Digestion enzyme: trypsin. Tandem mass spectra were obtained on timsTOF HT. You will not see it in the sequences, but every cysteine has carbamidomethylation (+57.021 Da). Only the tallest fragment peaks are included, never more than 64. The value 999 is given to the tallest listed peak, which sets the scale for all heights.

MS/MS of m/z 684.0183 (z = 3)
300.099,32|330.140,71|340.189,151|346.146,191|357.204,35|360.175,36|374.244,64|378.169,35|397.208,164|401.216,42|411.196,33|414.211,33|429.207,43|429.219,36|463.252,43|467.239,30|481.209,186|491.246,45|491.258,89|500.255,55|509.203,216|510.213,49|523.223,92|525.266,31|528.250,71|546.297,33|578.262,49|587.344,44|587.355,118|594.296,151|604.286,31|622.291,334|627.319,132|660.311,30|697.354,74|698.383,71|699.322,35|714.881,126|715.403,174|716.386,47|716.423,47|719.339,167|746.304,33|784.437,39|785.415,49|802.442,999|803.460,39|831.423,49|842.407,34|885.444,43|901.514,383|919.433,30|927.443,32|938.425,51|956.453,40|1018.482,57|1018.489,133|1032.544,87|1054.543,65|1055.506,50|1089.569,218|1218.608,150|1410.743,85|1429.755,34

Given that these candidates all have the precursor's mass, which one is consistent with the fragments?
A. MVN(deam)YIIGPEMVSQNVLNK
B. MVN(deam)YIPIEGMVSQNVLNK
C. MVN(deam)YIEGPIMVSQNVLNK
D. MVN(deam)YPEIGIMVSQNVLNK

B
Count the b and y ions that match: 11 for A, 14 for B, 11 for C and 9 for D.

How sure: good
Interpreted peaks: 374.244 [y3]; 587.355 [y5]; 715.403 [y6]; 802.442 [y7]; 901.514 [y8]; 1032.544 [y9]; 1089.569 [y10]; 1218.608 [y11]; 714.881 [y13(2+)]; 346.146 [b3]; 509.203 [b4]; 622.291 [b5]; 719.339 [b6]; 1018.489 [b9]; 698.383 [y6-NH3]; 784.437 [y7-H2O]; 785.415 [y7-NH3]; 1410.743 [y13-H2O]; 604.286 [b5-H2O]; 481.209 [a4]; 594.296 [a5]; 330.140 [internal SQN]; 340.189 [internal PIE]; 378.169 [internal VN(deam)Y]; 397.208 [internal PIEG]; 429.207 [internal VSQN]; 491.246 [internal VN(deam)YI]; 528.250 [internal PIEGM]; 627.319 [internal PIEGMV]